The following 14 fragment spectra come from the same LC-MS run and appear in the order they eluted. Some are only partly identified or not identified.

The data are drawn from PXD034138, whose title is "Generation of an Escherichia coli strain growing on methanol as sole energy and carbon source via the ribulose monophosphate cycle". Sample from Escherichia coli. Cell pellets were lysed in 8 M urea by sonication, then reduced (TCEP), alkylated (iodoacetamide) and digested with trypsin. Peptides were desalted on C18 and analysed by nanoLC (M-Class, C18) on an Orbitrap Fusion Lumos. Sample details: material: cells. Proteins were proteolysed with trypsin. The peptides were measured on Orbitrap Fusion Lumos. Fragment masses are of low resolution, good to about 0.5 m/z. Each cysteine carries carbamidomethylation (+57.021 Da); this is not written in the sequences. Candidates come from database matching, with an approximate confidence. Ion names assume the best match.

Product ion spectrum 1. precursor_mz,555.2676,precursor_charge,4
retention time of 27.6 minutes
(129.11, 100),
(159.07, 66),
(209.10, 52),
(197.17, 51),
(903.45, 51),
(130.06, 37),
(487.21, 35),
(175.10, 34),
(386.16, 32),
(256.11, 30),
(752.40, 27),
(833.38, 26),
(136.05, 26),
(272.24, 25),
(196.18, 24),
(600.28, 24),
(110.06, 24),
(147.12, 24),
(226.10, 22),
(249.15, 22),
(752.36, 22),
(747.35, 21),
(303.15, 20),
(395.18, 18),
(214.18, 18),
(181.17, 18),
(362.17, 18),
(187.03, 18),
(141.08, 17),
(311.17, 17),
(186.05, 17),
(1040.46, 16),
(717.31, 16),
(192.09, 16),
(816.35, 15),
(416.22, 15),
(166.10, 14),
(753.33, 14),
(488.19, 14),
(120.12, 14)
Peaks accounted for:
147.12	y1 +K
362.17	y3 +TN
747.35	y7
129.11	y1-H2O
214.18	a2
159.07	immonium W
Top hit: QLDNGQSREEWKGQAETNK
P(correct): 60%
Other contenders: something else (40%)

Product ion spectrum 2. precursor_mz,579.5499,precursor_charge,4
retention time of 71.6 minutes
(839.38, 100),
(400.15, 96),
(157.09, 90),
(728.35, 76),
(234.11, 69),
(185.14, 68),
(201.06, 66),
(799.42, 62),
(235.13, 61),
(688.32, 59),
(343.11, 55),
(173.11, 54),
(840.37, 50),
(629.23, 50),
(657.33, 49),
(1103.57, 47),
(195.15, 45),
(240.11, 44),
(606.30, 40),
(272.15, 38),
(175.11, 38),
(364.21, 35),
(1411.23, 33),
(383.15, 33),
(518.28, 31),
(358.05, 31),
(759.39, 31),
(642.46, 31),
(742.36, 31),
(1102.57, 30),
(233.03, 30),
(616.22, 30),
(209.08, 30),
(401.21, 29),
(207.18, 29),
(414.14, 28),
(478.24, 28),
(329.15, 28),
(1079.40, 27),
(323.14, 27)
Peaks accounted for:
234.11	y2 +SK
839.38	y7
185.14	b2 +LA
157.09	a2
742.36	y6 or b7
840.37	y7 iso1
Top hit: LAEAYGHVGIQISHPHELESK
P(correct): 60%
Other contenders: something else (40%)

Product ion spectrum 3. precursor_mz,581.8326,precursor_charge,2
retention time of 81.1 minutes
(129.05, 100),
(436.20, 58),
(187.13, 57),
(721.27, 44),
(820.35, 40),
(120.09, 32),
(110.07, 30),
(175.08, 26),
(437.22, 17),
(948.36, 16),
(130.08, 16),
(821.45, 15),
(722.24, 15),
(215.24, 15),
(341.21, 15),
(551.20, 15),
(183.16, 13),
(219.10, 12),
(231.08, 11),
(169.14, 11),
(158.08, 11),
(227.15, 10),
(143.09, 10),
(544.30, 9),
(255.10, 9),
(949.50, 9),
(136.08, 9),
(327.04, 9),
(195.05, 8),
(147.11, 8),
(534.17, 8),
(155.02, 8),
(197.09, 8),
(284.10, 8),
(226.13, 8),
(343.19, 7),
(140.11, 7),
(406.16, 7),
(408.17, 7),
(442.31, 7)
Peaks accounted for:
175.08	y1 +R
721.27	y6
158.08	y1-NH3
343.19	a3
136.08	immonium Y
722.24	y6 iso1
Top hit: KELAYVINGR
P(correct): 60%
Other contenders: something else (40%)

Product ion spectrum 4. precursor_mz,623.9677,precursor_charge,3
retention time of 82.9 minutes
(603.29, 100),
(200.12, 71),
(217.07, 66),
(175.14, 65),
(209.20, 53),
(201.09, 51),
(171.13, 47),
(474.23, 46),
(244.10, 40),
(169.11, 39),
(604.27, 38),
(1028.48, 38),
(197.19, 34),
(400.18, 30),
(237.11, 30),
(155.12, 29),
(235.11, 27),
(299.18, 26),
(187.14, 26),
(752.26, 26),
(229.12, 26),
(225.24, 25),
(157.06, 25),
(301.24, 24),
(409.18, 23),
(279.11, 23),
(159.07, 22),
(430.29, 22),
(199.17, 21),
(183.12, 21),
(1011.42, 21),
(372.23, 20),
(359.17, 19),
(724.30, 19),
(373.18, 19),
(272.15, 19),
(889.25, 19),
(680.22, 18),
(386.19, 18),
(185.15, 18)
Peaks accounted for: none
Top hit: no reliable match

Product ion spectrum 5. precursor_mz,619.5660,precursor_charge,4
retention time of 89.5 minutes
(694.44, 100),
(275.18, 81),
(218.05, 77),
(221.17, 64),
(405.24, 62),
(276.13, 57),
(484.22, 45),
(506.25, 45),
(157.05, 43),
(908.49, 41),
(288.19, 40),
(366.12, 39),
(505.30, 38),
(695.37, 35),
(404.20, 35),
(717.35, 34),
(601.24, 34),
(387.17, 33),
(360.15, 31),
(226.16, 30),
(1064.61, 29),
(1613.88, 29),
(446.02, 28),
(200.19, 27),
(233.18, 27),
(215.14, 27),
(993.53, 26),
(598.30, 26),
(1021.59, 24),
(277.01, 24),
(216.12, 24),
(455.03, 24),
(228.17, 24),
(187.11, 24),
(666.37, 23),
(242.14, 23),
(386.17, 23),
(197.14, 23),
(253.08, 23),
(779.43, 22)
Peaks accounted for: none
Top hit: unidentified

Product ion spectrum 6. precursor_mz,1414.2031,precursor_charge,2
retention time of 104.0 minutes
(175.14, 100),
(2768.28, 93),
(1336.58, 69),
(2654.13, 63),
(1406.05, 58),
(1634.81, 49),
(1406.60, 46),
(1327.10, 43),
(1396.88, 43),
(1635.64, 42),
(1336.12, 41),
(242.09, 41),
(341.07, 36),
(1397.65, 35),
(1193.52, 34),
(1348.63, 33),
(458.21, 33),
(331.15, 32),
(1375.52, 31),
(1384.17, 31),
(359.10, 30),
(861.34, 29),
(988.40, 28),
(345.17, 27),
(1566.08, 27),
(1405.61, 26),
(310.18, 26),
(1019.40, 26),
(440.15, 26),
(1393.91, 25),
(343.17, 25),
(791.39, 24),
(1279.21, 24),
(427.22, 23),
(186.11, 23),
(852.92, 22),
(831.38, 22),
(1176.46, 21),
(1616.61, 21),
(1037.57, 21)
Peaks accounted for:
175.14	y1 +R
331.15	y2 +R
1193.52	y10
861.34	y15^2+
359.10	b4
458.21	b5 +V
1375.52	b13
1634.81	b16 +GSD
1327.10	b25^2+
242.09	b3-H2O
341.07	b4-H2O
440.15	b5-H2O
1616.61	b16-H2O
852.92	y15-H2O^2+ or y15-NH3^2+
1176.46	y10-NH3 or y21-H2O^2+
1406.05	parent-NH3^2+
1635.64	b16 iso1
Top hit: DGSVVVLGYTDRIGSDAYNQGLSERR
P(correct): 90%
Modifications: none
Molecular formula: C119H191N37O43
Intensity explained: 45%
Bond coverage: 7 of 25

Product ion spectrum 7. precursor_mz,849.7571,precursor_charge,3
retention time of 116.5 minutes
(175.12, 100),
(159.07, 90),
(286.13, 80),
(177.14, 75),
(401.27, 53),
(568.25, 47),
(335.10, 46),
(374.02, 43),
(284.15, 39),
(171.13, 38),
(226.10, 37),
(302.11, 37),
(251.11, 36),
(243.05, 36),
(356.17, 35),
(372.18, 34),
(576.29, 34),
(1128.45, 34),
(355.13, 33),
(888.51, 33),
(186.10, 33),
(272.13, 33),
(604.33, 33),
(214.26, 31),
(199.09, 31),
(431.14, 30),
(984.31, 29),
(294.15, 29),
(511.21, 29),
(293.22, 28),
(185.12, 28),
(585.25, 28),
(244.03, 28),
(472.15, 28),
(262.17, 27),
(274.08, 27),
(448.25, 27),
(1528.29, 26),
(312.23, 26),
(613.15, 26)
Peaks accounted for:
175.12	y1 +R
335.10	y2 +C
448.25	y3 +I
888.51	y7
171.13	b2 +VA
286.13	b3 +D
472.15	b4 +W
293.22	y4^2+ or b5^2+
585.25	y4 or b5
159.07	immonium W
Top hit: VADWLGKNYLQNQEGFVHICR
P(correct): 90%
Modifications: only the fixed ones
Molecular formula: C114H171N33O32S
Intensity explained: 32%
Bond coverage: 7 of 20

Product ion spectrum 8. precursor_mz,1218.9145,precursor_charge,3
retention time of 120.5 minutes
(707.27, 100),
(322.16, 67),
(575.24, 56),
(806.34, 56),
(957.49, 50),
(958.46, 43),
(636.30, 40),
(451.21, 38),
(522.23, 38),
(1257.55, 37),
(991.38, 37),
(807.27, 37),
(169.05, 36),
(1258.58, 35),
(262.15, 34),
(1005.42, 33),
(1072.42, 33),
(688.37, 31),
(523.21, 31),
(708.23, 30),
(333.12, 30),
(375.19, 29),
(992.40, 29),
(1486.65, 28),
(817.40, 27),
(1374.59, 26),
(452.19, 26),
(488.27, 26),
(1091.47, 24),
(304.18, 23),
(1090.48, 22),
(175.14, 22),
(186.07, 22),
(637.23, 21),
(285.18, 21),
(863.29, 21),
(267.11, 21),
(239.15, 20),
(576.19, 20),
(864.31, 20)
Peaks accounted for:
175.14	y1 +R
262.15	y2 +S
375.19	y3 +L
488.27	y4 +L
575.24	y5 +S
688.37	y6 +L
817.40	y7 +E
1005.42	y9 +GM
322.16	b3 +ALH
451.21	b4 +E
522.23	b5 +A
636.30	b6 +N
707.27	b7 +A
806.34	b8 +V
863.29	b9 +G
991.38	b10 +Q
1090.48	b11 +V
1374.59	b15
304.18	b3-H2O
1257.55	b14-H2O
576.19	y5 iso1
637.23	b6 iso1
708.23	b7 iso1
807.27	b8 iso1
992.40	b10 iso1
1258.58	b14-H2O iso1
Top hit: ALHEANAVGQVAGGVPAM[+15.9949]CDGVTQGQDGMELSLLSR
P(correct): 90%
Other contenders: ALHEANAVGQVAGGVPAMCDGVTQGQDGM[+15.9949]ELSLLSR (10%)
Modifications: oxidation on M18
Molecular formula: C150H248N46O54S3
Intensity explained: 70%
Bond coverage: 18 of 35

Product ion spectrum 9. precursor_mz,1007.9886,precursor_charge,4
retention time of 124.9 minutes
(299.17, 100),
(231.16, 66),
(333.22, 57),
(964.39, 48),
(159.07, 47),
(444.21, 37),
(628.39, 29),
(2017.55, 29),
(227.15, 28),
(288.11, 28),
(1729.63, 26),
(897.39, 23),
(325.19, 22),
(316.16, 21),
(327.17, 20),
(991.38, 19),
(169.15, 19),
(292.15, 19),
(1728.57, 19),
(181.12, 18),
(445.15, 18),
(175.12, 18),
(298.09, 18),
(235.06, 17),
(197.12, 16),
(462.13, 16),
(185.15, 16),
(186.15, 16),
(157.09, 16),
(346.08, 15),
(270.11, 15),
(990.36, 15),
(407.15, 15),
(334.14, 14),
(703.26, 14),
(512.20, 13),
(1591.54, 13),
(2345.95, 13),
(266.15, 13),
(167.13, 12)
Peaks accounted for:
333.22	y2 +WK
167.13	y2^2+
462.13	y3 +E
288.11	y4^2+ +I
703.26	y6 +AG
327.17	b2 +YY
512.20	b4 +QG
316.16	y2-NH3
444.21	y3-H2O
964.39	y24-H2O^3+
299.17	a2
159.07	immonium W
Top hit: YYQGTPSPVKHPELTDM[+15.9949]VIFRENSEDIYAGIEWK
P(correct): 60%
Other contenders: something else (40%)

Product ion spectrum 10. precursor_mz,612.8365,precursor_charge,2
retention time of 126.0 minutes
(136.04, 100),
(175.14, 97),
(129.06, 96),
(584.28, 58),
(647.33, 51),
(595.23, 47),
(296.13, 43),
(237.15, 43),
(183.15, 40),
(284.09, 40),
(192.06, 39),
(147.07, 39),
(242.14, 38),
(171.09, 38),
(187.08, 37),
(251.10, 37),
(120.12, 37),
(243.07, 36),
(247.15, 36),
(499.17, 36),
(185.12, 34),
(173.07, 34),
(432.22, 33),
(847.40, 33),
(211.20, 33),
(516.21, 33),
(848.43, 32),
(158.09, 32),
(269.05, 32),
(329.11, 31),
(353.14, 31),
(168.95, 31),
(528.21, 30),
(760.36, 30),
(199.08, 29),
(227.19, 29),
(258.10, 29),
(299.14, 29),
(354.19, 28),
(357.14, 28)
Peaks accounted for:
175.14	y1 +R
516.21	y4 +VLE
647.33	y5 +M
760.36	y6 +L
847.40	y7 +S
247.15	b2-H2O
237.15	a2
Top hit: YTLSLMVLER
P(correct): 95%
Modifications: none
Molecular formula: C55H93N13O16S
Intensity explained: 20%
Bond coverage: 5 of 9

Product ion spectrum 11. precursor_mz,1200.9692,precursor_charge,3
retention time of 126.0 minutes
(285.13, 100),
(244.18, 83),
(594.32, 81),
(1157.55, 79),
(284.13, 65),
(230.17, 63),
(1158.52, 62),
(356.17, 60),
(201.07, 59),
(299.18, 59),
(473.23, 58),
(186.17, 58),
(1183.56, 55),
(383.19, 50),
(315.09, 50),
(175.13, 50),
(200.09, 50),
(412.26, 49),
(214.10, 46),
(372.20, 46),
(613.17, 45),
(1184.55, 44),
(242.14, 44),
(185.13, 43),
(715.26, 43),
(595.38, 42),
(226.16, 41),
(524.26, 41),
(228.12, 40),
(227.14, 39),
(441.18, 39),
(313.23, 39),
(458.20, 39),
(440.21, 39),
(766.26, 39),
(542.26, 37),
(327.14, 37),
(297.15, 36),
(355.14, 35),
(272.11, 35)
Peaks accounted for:
244.18	y2 +PK
372.20	y3 +K
473.23	y4 +T
200.09	b3 +AAG
313.23	b4 +L
441.18	b5 +K
542.26	b6 +T
226.16	y2-H2O
Top hit: AAGLKTQFM[+15.9949]GPEGVANVSLSNIAGESAEGLLVTKPK
P(correct): 60%
Other contenders: something else (40%)

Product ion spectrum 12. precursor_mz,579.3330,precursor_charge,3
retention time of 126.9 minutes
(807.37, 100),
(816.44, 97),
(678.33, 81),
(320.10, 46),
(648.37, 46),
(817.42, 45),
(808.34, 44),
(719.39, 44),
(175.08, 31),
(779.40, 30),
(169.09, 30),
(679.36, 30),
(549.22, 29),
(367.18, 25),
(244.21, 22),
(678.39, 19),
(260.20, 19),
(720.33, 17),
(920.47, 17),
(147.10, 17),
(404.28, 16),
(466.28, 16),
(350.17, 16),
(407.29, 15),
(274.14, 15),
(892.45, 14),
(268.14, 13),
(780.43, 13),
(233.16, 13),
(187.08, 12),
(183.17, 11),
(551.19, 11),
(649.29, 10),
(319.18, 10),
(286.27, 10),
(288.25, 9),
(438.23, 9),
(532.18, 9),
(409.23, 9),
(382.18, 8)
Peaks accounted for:
175.08	y1 +R
288.25	y2 +L
549.22	y4 +NF
648.37	y5 +V
719.39	y6 +A
816.44	y7 +P
409.23	y7^2+
367.18	b3 +PIR
466.28	b4 +V
678.33	b6 +PD
807.37	b7 +E
404.28	b7^2+
920.47	b8 +L
350.17	b3-NH3
183.17	a2
649.29	y5 iso1
720.33	y6 iso1
808.34	b7 iso1
817.42	y7 iso1
Top hit: PIRVPDELPAVNFLR
P(correct): 99%
Modifications: none
Molecular formula: C80H130N22O21
Intensity explained: 65%
Bond coverage: 10 of 14

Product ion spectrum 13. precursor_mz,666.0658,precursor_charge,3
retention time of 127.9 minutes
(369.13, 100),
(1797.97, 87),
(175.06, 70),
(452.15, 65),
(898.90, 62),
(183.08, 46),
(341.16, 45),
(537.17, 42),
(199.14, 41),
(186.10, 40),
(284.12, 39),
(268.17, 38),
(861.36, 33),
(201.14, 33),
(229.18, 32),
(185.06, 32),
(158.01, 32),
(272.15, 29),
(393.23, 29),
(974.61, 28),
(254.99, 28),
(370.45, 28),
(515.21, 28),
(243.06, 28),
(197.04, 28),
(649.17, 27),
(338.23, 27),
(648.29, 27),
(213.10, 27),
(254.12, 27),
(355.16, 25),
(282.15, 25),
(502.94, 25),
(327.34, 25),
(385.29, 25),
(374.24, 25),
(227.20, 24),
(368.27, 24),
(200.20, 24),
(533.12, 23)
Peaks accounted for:
175.06	y1 +R
515.21	y4 +LLN
861.36	y7 +AQF
974.61	y8 +L
898.90	y17^2+
370.45	b8^2+
158.01	y1-NH3
272.15	y2-NH3
385.29	y3-NH3
183.08	b2-NH3
502.94	b11-H2O^2+
229.18	a3
Top hit: AKGATGRPVALLAQFLLNR
P(correct): 90%
Modifications: none
Molecular formula: C90H154N28O23
Intensity explained: 30%
Bond coverage: 6 of 18

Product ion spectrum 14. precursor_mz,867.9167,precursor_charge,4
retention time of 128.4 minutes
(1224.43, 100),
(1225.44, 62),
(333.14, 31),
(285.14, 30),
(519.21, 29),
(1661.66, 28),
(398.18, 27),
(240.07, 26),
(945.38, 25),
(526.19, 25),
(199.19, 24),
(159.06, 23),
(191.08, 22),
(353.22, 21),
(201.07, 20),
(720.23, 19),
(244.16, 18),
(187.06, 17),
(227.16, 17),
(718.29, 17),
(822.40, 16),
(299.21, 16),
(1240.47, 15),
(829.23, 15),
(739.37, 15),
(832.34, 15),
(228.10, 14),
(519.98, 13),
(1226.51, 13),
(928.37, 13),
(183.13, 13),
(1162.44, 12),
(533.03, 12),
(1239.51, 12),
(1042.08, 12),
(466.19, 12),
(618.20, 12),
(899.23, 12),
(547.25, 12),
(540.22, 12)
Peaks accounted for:
333.14	y3 +GEK
519.21	y4 +W
618.20	y5 +V
822.40	y7 +FG
540.22	y9^2+ +EQ
1239.51	y10 +C
718.29	b6
945.38	b8 +LN
547.25	b9^2+ +F
201.07	b2-H2O
928.37	b8-NH3
191.08	a2
1661.66	b28^2+ or y28^2+
159.06	immonium W
Top hit: FAEKELLNFTLLSDEDHQVCEQFGVWGEK
P(correct): 90%
Modifications: only the fixed ones
Molecular formula: C156H230N38O50S
Intensity explained: 32%
Bond coverage: 9 of 28